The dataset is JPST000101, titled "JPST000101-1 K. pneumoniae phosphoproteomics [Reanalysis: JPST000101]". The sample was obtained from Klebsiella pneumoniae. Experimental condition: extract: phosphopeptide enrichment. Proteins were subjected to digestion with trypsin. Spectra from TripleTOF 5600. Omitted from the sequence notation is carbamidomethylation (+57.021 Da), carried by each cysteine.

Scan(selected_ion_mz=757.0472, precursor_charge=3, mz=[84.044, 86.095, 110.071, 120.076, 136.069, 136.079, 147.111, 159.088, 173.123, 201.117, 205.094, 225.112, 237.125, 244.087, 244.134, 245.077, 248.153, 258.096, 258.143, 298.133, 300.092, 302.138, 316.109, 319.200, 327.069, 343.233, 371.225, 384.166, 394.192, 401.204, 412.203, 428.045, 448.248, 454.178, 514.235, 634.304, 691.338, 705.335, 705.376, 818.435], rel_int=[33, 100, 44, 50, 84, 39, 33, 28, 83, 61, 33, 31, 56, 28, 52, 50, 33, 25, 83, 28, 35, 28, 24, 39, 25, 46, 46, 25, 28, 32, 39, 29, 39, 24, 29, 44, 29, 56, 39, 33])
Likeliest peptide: SLGLITADSDDVTYIAADEATK (90%)
Chemical formula: C97H157N23O39
Calculated mass: 2268.1009 Da
Matched intensity: 37%
Observed mass: 2268.120 Da
Order not shown by the fragments: S1-G3, I5-Y14, A17-D18, A20-T21
Annotated peaks: 84.044 -> imm(E-18); 86.095 -> imm(L/I); 136.079 -> imm(Y); 147.111 -> y1; 258.143 -> b3; 319.200 -> y3; 343.233 -> a4; 371.225 -> b4; 401.204 -> y8-17^2; 448.248 -> y4; 634.304 -> y6; 705.335 -> y7; 818.435 -> y8